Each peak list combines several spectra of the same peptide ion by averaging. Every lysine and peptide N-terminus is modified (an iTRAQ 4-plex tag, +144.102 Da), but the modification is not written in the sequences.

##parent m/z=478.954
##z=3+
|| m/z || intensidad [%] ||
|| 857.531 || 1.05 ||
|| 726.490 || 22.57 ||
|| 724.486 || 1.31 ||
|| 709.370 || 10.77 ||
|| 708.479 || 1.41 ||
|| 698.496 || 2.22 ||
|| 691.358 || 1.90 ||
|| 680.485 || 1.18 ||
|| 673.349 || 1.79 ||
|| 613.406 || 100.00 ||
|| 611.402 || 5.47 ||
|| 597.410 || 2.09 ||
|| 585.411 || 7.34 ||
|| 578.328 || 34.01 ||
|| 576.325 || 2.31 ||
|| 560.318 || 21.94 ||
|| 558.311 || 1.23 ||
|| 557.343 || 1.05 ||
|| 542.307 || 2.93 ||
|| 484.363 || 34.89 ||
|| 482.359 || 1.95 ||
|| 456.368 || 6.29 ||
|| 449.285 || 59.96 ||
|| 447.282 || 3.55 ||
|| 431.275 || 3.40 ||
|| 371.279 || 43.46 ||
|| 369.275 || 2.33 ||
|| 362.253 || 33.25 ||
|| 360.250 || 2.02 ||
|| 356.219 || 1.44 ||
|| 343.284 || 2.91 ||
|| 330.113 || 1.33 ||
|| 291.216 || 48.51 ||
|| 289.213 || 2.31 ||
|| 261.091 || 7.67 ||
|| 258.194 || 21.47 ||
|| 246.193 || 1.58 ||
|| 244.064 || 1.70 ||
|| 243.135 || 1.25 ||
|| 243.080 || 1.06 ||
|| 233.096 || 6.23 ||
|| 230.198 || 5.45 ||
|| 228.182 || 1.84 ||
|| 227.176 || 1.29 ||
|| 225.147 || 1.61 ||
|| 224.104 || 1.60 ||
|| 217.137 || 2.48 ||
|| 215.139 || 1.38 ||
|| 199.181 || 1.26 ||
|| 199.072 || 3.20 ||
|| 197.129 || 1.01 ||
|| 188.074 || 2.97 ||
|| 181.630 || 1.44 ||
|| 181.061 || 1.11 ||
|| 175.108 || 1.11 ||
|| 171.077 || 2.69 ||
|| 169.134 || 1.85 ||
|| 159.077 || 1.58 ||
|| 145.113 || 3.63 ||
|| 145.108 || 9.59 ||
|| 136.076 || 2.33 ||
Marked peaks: y_1 +K = 291.216, y_2 +A = 362.253, y_2^2 = 181.630, y_3 +S = 449.285, y_3^2 = 225.147, y_4 +E = 578.328, y_5 +M = 709.370, b_1 +I = 258.194, b_2 +I = 371.279, b_3 +I = 484.363, b_4 +E = 613.406, b_5 +I = 726.490, b_6 +M = 857.531, y_3-H2O = 431.275, y_4-H2O = 560.318, y_5-H2O = 691.358, b_5-H2O = 708.479, a_1 = 230.198, a_2 = 343.284, a_3 = 456.368, a_4 = 585.411, a_5 = 698.496, SA internal = 159.077, II-CO internal = 199.181, IE-CO internal = 215.139, II internal = 227.176, ME-CO internal = 233.096, ME-H2O internal = 243.080, IE internal = 243.135, ME internal = 261.091, IIE internal = 356.219, cleaved tag = 145.108
Likeliest peptide: IIIEIMESAK
Conf.: near certain, 99%
Elemental formula: C59[13C]6H115N13[15N]2O18S | Backbone bonds with an ion: 9 of 9 | Order not fixed by the main ion series: none

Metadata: Material from Plasmodium falciparum was analysed. Fragmentation technique: HCD.